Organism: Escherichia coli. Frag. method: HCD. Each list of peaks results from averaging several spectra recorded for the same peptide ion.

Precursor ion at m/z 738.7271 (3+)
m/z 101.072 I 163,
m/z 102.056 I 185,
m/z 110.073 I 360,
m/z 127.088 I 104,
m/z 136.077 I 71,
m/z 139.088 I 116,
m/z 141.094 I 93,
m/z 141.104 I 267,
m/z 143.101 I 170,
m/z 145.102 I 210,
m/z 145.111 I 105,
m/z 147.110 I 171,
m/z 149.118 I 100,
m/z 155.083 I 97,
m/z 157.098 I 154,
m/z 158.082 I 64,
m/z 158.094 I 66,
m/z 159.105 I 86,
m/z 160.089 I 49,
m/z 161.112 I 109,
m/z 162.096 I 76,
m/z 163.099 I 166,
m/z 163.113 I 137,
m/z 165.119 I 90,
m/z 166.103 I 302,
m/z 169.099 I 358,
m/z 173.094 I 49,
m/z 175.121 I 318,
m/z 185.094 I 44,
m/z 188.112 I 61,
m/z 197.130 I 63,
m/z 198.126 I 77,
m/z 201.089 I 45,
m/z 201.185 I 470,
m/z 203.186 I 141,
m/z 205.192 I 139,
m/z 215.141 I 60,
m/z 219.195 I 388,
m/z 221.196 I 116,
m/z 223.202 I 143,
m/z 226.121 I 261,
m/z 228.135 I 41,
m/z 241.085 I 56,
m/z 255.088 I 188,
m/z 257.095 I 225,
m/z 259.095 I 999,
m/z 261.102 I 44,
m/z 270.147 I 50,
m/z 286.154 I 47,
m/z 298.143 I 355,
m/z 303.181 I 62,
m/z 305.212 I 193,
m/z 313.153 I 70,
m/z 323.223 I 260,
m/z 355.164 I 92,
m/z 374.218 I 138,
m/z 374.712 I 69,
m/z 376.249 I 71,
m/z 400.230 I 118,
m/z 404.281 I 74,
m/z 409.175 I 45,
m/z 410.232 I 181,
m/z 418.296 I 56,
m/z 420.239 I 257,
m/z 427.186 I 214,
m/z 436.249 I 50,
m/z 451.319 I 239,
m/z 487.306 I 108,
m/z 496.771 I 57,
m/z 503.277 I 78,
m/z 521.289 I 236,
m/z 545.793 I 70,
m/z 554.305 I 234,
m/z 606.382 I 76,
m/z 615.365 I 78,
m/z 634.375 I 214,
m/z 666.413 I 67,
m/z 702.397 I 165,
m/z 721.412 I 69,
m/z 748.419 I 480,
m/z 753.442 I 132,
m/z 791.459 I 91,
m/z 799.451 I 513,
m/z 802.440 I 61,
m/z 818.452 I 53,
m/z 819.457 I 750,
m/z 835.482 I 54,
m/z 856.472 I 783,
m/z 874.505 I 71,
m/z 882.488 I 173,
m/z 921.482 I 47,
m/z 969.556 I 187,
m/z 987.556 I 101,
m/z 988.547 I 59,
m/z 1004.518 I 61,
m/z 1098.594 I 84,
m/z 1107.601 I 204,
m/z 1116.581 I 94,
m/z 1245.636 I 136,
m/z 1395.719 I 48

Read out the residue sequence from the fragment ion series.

From precursor m/z 738.7271 and charge 3+, the neutral mass comes to 2213.159 Da.

Start at 19.018 (water plus a proton) and follow the y series from the C-terminus:
y1 175.121: +156.103 = R
y2 303.181: +128.060 = Q
y3 374.218: +71.037 = A
y4 487.306: +113.088 = L/I
y5 615.365: +128.059 = Q
y6 702.397: +87.032 = S
y7 799.451: +97.054 = P
y8 856.472: +57.021 = G
y9 969.556: +113.084 = L/I
y10 1098.594: +129.038 = E
y ion 1395.719: +297.125 = residues left unassigned
What remains between the final y ion and the whole peptide (MH+)? 818.45 = residues left unassigned

b series, N-terminal end first, starting from the mass of a proton (1.007):
b1 420.239: +419.232 = D with the terminal +304.21
b2 521.289: +101.050 = T
b3 634.375: +113.086 = L/I
b4 748.419: +114.044 = N
b5 819.457: +71.038 = A
b7 987.556: +168.099 = a gap consistent with A + P
b8 1116.581: +129.025 = E
b9 1245.636: +129.055 = E

That gives [+304.2054]-DTLNA<gap 168.099>EELGPSQLAQR; these steps do not settle the rest. Each L may be isoleucine.

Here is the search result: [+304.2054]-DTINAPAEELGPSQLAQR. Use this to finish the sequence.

168.099 = PA (calculated 168.090)
Peptide mass: 2213.159 Da (calculated).

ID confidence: secure, 99%
Identified fragments:
175.121	y1
303.181	y2
374.218	y3
487.306	y4
615.365	y5
702.397	y6
799.451	y7
400.230	y7(2+)
856.472	y8
969.556	y9
1098.594	y10
1395.719	y13
420.239	b1
521.289	b2
634.375	b3
748.419	b4
819.457	b5
987.556	b7
1116.581	b8
1245.636	b9
158.094	y1-17
286.154	y2-17
503.277	b2-18
802.440	b5-17
606.382	a3
791.459	a5
1107.601	prec(2+)
298.143	internal-PAE
313.153	internal-PSQ
427.186	internal-PAEE
101.072	Q immonium
102.056	E immonium
305.212	intact tag
988.547	b7 13C